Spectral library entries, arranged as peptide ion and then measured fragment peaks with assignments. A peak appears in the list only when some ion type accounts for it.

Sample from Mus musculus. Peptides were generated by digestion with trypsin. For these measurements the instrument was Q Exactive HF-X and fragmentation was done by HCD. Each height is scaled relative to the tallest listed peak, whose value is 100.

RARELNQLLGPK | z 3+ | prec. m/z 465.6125
576.336 : 100 = b10 2+
129.102 : 45 = y1-H2O
491.283 : 43 = b8 2+
434.741 : 33 = b7 2+
147.113 : 28 = y1
547.826 : 27 = b9 2+
301.187 : 26 = y3
244.165 : 24 = y2
130.087 : 13 = y1-NH3
459.937 : 12 = precursor-NH3 3+
101.071 : 11 = Q immonium
226.155 : 10 = y2-H2O
496.263 : 7 = b4-NH3
414.272 : 7 = y4
426.228 : 6 = b7-NH3 2+
567.821 : 6 = b10-NH3 2+
370.712 : 4 = b6 2+
482.771 : 4 = b8-NH3 2+
Est. probability: 0.99

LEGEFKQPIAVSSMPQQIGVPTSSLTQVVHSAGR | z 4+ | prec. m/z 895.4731
1439.760 : 100 = y14
720.383 : 89 = y14 2+
1031.554 : 82 = y20 2+
798.427 : 39 = y16 2+
688.039 : 39 = y20 3+
354.176 : 39 = int. PQQ
623.350 : 30 = int. PQQIGV
1517.772 : 27 = b14
954.507 : 23 = y9
1113.594 : 23 = b10
527.267 : 22 = y5
832.420 : 22 = b7
1595.851 : 21 = y16
854.971 : 21 = y17 2+
467.259 : 18 = int. PQQI
626.336 : 17 = y6
557.300 : 16 = b10 2+
606.833 : 16 = b11 2+
1042.554 : 16 = b9
910.489 : 15 = y18-NH3 2+
919.003 : 14 = y18 2+
390.209 : 13 = y4
1212.662 : 13 = b11
853.458 : 11 = y8
725.408 : 10 = y7
524.283 : 9 = int. PQQIG
1241.663 : 8 = y12
1499.757 : 8 = b14-H2O
711.376 : 8 = y14-H2O 2+
1154.614 : 7 = y11
1368.718 : 7 = b13-H2O
1708.931 : 7 = y17
1500.729 : 7 = b14-NH3
704.358 : 6 = b6
769.915 : 6 = y15 2+
641.340 : 6 = b12-H2O 2+
929.465 : 6 = b8
Est. probability: 0.99

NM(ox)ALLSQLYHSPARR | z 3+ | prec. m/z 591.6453
756.424 : 100 = y13 2+
720.904 : 70 = y12 2+
664.363 : 65 = y11 2+
607.821 : 48 = y10 2+
262.084 : 29 = b2
175.119 : 19 = y1
333.123 : 16 = b3
747.911 : 10 = y13-NH3 2+
245.058 : 9 = b2-NH3
198.087 : 9 = b2-CH4SO
564.305 : 7 = y9 2+
655.851 : 7 = y11-NH3 2+
712.389 : 6 = y12-NH3 2+
446.203 : 6 = b4
443.734 : 5 = y7 2+
500.276 : 4 = y8 2+
Est. probability: 0.99

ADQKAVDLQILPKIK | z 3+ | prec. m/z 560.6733
485.342 : 100 = y4
129.102 : 97 = y1-H2O
728.353 : 58 = b7
598.425 : 40 = y5
711.507 : 39 = y6
147.113 : 28 = y1
339.239 : 22 = int. LPK
130.086 : 21 = y1-NH3
187.071 : 19 = b2
841.436 : 17 = b8
969.484 : 14 = b9
159.077 : 13 = a2
357.176 : 12 = int. DLQ
839.562 : 10 = y7
260.196 : 10 = y2
364.682 : 9 = b7 2+
Est. probability: 0.99

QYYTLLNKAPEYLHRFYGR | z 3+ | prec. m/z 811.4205
805.751 : 100 = precursor-NH3 3+
882.470 : 83 = y14 2+
825.928 : 73 = y13 2+
989.537 : 56 = y16 2+
1071.069 : 53 = y17 2+
805.420 : 51 = precursor-H2O 3+
939.013 : 40 = y15 2+
264.134 : 36 = a2
704.859 : 33 = y11 2+
669.339 : 29 = y10 2+
769.405 : 29 = y12 2+ iso1
768.910 : 26 = y12 2+
175.119 : 24 = y1
539.214 : 21 = b4-NH3
292.130 : 18 = b2
274.118 : 15 = b2-H2O
187.144 : 14 = int. TL-CO
817.418 : 13 = y13-NH3 2+
455.192 : 12 = b3
215.139 : 12 = int. TL
873.954 : 11 = y14-NH3 2+
1062.553 : 11 = y17-NH3 2+
1320.660 : 9 = y10-NH3
981.023 : 9 = y16-NH3 2+
930.499 : 8 = y15-NH3 2+
438.169 : 8 = b3-NH3
538.232 : 8 = b4-H2O
651.316 : 7 = b5-H2O
1152.607 : 7 = y18 2+
768.737 : 6 = y18 3+
652.304 : 6 = b5-NH3
Est. probability: 0.99